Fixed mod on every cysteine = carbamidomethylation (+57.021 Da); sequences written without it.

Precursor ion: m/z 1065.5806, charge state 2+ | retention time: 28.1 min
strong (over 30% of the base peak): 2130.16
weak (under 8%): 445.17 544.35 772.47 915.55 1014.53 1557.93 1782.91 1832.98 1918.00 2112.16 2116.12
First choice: LVSQDNFGLELAAVEAAVRK, probability 60% / something else, probability 40%
Ion assignments: 544.35: y5, 772.47: y7, 1918.00: y18, 2130.16: prec

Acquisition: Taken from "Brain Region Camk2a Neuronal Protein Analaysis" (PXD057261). The sample was prepared from Mus musculus. The sample: extract: BONCAT-labelled protein enrichment (DBCO beads). Digest: trypsin. What were the spectra measured on? timsTOF Pro.